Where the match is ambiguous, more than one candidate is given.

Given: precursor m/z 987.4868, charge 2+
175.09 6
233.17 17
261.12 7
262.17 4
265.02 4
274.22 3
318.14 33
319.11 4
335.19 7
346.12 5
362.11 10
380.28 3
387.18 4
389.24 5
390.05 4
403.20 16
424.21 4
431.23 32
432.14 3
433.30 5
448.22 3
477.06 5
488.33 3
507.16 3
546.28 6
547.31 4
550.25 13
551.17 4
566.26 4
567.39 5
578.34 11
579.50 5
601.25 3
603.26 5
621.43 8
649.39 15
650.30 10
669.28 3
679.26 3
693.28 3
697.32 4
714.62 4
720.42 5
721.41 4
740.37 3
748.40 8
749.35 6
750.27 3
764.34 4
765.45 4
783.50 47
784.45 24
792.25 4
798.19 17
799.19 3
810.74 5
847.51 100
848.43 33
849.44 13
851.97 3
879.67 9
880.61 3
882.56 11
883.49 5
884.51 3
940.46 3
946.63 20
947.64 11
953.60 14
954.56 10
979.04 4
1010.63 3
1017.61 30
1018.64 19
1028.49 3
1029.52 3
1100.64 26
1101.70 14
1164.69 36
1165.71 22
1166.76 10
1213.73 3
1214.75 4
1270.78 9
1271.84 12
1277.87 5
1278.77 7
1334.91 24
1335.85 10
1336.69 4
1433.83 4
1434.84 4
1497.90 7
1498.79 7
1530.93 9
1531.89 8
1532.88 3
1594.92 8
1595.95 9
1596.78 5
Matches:
1. DTYPYGLFAVPM(+15.99)SEIVR	very strong
Chemical formula: C91H136N20O27S; Precursor error: -0.7 ppm; Intensity explained: 41%; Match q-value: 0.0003; Organism: Ruminiclostridium cellulolyticum
Peak assignments:
175.09: y1
274.22: y2
362.11: b3-H2O
380.28: b3
669.28: a6
679.26: b6-H2O
697.32: b6
798.19: y14^2
847.51: y7
848.43: y7 isotope
879.67: y15^2
946.63: y8
947.64: y8 isotope
1010.63: b9-H2O
1017.61: y9
1018.64: y9 isotope
1028.49: b9
1164.69: y10
1165.71: y10 isotope
1277.87: y11
1334.91: y12
1335.85: y12 isotope
1497.90: y13
1498.79: y13 isotope
1594.92: y14
1595.95: y14 isotope

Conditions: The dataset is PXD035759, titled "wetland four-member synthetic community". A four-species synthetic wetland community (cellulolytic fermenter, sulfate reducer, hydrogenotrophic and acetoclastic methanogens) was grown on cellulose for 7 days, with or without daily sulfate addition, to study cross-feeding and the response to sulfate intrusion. Experimental condition: organism: Ruminiclostridium cellulolyticum + Desulfovibrio vulgaris + Methanospirillum hungatei + Methanosaeta concilii; strain: H10 + Hildenborough + JF-1 + GP6; material: cells (quad-culture cell pellet); medium: modified VM medium with 10 g/L cellulose. The proteins had been digested by trypsin. The instrument in this experiment was LTQ Orbitrap Elite; ions were fragmented by HCD. Fragment masses are of low resolution, good to about 0.5 m/z.